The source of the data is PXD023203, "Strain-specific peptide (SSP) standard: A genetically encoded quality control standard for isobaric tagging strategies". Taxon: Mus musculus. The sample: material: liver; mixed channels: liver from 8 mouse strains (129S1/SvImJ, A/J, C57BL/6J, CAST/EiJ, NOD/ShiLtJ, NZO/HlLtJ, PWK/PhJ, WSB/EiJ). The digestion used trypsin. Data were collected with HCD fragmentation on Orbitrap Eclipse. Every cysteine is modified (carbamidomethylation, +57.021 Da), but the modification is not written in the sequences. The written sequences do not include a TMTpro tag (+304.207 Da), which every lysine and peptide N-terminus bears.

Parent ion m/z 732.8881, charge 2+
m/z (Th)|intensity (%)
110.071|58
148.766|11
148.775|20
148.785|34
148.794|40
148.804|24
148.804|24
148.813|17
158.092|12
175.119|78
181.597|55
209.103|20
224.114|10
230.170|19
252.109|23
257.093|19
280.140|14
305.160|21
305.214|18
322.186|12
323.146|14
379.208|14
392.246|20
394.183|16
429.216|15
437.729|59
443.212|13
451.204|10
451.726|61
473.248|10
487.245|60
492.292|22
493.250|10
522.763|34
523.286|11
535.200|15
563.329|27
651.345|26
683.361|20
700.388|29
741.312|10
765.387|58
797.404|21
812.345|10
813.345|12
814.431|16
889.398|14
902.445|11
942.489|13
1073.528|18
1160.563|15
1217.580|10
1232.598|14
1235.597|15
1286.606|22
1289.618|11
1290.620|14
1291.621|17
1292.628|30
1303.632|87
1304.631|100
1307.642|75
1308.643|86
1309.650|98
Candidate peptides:
#1 SMQNHAAVFR, 99%
PTMs: only the fixed ones
Error: -0.8 ppm
Bonds covered: 9 of 9
From protein: Succinate dehydrogenase [ubiquinone] flavoprotein subunit, mitochondrial (Sdha, Q8K2B3)
Residues: 518-527
Species: Mus musculus
Order not fixed by the main ion series: none
Fragment ions: imm. H 110.07; y1-NH3 158.09; y1 175.12; int(HAA) 280.14; y2-NH3 305.16; tag ion 305.21; y2 322.19; int(NHA) 323.15; int(HAAV) 379.21; b1 392.25; int(NHAA) 394.18; b5-NH3++ 443.21; int(QNHA) 451.20; b5++ 451.73; b6++ 487.25; y4 492.29; b7++ 522.76; b2 523.29; y5 563.33; b3 651.35; y6-NH3 683.36; y6 700.39; b4 765.39; y7-NH3 797.40; y7 814.43; b5 902.45; y8 942.49; y9 1073.53